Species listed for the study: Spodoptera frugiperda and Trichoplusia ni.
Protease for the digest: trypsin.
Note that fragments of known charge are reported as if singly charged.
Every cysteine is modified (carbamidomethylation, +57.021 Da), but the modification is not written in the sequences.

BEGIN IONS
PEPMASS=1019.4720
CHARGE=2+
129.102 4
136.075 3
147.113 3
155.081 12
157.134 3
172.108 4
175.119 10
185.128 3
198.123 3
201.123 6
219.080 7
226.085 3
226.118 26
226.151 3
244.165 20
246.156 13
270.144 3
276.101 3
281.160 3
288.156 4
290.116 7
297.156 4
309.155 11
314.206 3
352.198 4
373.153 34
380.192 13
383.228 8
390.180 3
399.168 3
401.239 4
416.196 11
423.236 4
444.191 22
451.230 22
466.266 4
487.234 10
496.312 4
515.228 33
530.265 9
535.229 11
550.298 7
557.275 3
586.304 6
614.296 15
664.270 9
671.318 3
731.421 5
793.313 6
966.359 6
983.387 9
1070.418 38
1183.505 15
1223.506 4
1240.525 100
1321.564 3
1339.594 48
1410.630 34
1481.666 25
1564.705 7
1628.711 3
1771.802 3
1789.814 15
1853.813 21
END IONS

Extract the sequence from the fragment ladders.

Neutral precursor mass: 2036.929 Da, from m/z 1019.4720 at charge 2+.

y-ion ladder, read starting at the C-terminus, from H2O plus a proton (19.018):
y1 175.119: +156.101 = R
y2 246.156: +71.037 = A
y4 535.229: +289.073 = possibly C(+57.02) + E
y5 664.270: +129.041 = E
y6 793.313: +129.043 = E
y7 983.387: +190.074 = W(+3.99)
y8 1070.418: +87.031 = S
y9 1183.505: +113.087 = L/I
y10 1240.525: +57.020 = G
y11 1339.594: +99.069 = V
y12 1410.630: +71.036 = A
y13 1481.666: +71.036 = A
y14 1628.711: +147.045 = M(+15.99)
y ion 1853.813: +225.102 = possibly P + Q
From the last y ion to the intact peptide (MH+): 184.12 = possibly A + L/I

b series (read from the N-terminus; start 1.007, a proton):
b2 185.128: +184.121 = possibly A + L/I
b ion 557.275: +372.147 = tentatively W + W

Reading, N- to C-terminus: (184.121 Da)(225.102 Da)M[Oxidation]AAVGLSW[Trp->Kynurenin]EE(289.073 Da)AR (unresolved stretches are given as masses). L = Leu or Ile.

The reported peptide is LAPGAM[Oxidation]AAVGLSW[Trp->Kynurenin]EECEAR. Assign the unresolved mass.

LA accounts for the 184.121 gap (calc. 184.121).
PGA accounts for the 225.102 gap (calc. 225.111).
C[Carbamidomethyl]E accounts for the 289.073 gap (calc. 289.073).
The peptide's calculated mass is 2036.930 Da.

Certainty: 85%
Matched peaks:
175.12	y1 +R
246.16	y2 +A
535.23	y4 +CE
664.27	y5 +E
793.31	y6 +E
983.39	y7 +W[Trp->Kynurenin]
1070.42	y8 +S
1183.51	y9 +L
1240.53	y10 +G
1339.59	y11 +V
1410.63	y12 +A
1481.67	y13 +A
1628.71	y14 +M[Oxidation]
1853.81	y17 +PGA
185.13	b2 +LA
557.28	b6
966.36	y7-17
1223.51	y10-17
1564.71	y14-64
1789.81	y17-64
157.13	a2
155.08	internal-PG
201.12	internal-LS
219.08	internal-AM[Oxidation]
226.12	internal-APG
276.10	internal-GAM[Oxidation]
290.12	internal-AM[Oxidation]A
297.16	internal-APGA
373.15	internal-PGAM[Oxidation]
444.19	internal-PGAM[Oxidation]A
515.23	internal-PGAM[Oxidation]AA